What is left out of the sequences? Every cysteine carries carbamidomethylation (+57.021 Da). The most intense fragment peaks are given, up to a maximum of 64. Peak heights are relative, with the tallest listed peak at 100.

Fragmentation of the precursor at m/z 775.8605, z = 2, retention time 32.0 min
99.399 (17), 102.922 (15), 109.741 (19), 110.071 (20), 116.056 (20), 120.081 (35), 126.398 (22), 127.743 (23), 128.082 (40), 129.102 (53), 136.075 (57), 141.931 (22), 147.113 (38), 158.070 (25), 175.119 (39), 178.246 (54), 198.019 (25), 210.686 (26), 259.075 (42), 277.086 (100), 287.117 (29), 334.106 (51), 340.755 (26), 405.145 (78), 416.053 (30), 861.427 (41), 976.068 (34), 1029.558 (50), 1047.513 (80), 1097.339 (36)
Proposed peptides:
  M(+15.99)EGAVWTNAEVAEK (0.90)
Mods: oxidation on M1
Theoretical neutral mass: 1549.7083 Da
Precursor mass error: -1.2 ppm
Intensity explained: 42%
Bonds covered: 6 of 13
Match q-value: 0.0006
Neutral mass: 1549.706 Da
Peak annotations:
  147.113 y1
  861.427 y8
  1047.513 y9
  277.086 b2
  334.106 b3
  405.145 b4
  129.102 y1-H2O
  259.075 b2-H2O

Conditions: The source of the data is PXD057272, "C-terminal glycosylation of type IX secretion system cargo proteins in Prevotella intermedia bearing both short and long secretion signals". The sample comes from Prevotella intermedia ATCC 25611 = DSM 20706. Proteins were subjected to digestion with trypsin. The instrument in this experiment was Orbitrap Fusion Lumos.